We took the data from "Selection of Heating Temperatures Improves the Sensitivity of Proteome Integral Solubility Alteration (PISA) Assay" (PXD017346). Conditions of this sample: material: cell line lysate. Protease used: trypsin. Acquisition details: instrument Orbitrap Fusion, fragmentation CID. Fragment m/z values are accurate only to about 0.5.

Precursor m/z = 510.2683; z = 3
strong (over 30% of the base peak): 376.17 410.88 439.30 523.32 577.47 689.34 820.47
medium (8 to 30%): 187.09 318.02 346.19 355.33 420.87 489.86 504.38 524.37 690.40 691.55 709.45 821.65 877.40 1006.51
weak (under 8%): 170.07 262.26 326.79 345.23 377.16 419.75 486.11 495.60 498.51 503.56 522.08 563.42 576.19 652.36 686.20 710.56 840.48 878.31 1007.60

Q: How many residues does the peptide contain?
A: 9 residues in total.

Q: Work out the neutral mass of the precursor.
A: Using (m/z − 1.00728) × 3, the mass is 1527.783 Da.

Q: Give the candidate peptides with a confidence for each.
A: (tmt)-ADC(cam)LMGEFK(tmt)
Confidence: confident, 99%

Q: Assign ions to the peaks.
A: 376.17: y1, 523.32: y2, 262.26: y2^2+, 652.36: y3, 326.79: y3^2+, 709.45: y4, 355.33: y4^2+, 840.48: y5, 420.87: y5^2+, 576.19: b3, 689.34: b4, 345.23: b4^2+, 820.47: b5, 410.88: b5^2+, 877.40: b6, 439.30: b6^2+, 1006.51: b7, 577.47: b8^2+, 346.19: y4-H2O^2+, 377.16: y1 iso1, 524.37: y2 iso1, 690.40: b4 iso1, 710.56: y4 iso1, 821.65: b5 iso1, 878.31: b6 iso1, 1007.60: b7 iso1

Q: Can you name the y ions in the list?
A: y1, y2, y3, y4 and y5.

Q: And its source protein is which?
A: Myoferlin (MYOF, Q9NZM1), residues 273 to 281.

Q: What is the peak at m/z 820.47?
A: The ion b5 accounts for m/z 820.47: the first 5 residues (ADCLM), charge 1+.

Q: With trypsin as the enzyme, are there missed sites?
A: Missed sites: 0.